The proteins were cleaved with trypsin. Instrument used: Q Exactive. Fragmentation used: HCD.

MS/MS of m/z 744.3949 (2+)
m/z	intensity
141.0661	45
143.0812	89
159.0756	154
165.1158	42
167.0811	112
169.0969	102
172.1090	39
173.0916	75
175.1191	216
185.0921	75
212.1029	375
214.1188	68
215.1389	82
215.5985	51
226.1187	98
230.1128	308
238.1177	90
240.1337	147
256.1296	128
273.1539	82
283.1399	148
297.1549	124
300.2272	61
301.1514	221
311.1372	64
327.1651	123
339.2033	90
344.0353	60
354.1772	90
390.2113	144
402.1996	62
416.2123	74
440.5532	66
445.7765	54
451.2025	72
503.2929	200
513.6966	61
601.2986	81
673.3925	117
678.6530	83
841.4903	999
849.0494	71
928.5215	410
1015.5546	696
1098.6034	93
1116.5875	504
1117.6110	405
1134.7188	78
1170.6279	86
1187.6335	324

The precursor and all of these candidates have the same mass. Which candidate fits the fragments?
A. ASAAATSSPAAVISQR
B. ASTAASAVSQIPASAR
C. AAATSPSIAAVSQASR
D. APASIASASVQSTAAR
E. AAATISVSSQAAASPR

Pick A, ASAAATSSPAAVISQR. The number of matched b and y ions is 12 for A, 4 for B, 4 for C, 4 for D and 3 for E.

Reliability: 99%
Ions assigned: 141.0661 [b(2)-H2O]; 143.0812 [int(AA)]; 159.0756 [b(2)]; 167.0811 [int(SP-H2O)]; 169.0969 [int(PA)]; 173.0916 [int(AT)]; 175.1191 [y(1)]; 185.0921 [int(SP)]; 212.1029 [b(3)-H2O]; 214.1188 [int(AAA)]; 230.1128 [b(3)]; 238.1177 [int(SPA-H2O)]; 240.1337 [int(PAA)]; 256.1296 [int(SPA)]; 273.1539 [a(4)]; 283.1399 [b(4)-H2O]; 301.1514 [b(4)]; 327.1651 [int(SPAA)]; 339.2033 [int(PAAV)]; 354.1772 [b(5)-H2O]; 390.2113 [y(3)]; 503.2929 [y(4)]; 673.3925 [y(6)]; 841.4903 [y(8)]; 928.5215 [y(9)]; 1015.5546 [y(10)]; 1098.6034 [y(11)-H2O]; 1116.5875 [y(11)]; 1170.6279 [y(12)-NH3]; 1187.6335 [y(12)]